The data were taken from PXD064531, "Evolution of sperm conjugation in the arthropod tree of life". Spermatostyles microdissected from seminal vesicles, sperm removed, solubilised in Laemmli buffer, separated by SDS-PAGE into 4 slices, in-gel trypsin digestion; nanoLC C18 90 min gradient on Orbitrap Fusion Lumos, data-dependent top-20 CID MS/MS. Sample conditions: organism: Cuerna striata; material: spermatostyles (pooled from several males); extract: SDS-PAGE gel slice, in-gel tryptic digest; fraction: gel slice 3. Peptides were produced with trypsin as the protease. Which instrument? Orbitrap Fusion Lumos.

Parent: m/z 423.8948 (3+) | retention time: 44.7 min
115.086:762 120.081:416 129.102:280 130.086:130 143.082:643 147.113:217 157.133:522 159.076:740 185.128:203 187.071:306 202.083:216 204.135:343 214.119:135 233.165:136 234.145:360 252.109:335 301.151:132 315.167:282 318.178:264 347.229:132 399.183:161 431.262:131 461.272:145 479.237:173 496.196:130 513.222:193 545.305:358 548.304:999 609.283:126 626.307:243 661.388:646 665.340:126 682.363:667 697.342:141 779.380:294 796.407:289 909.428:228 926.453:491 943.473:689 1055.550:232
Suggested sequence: AAALFNHNINGK, probability 0.99
Chemical formula: C56H88N18O16
Calculated mass: 1268.6626 Da
Share of listed intensity explained: 60%
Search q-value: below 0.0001
Protein match: Cytosol aminopeptidase (g.25466, A0A1B6F785)
Protein positions: 79-90
Assignments: 147.113 is y1+, 204.135 is y2+, 318.178 is y3+, 431.262 is y4+, 545.305 is y5+, 682.363 is y6+, 796.407 is y7+, 943.473 is y8+, 143.082 is b2+, 214.119 is b3+, 129.102 is y1-H2O+, 130.086 is y1-NH3+, 301.151 is y3-NH3+, 665.340 is y6-NH3+, 779.380 is y7-NH3+, 926.453 is y8-NH3+, 115.086 is a2+, 157.133 is int. AL-CO, 185.128 is int. AL, 252.109 is int. NH, 479.237 is int. NHNI, 513.222 is int. FNHN, 120.081 is F immonium
Another precursor seems to contribute: DALSNISK (2+, m/z 424.23): 187.071 is b2+, 234.145 is y2+, 347.229 is y3+, 461.272 is y4+, 548.304 is y5+, 661.388 is y6+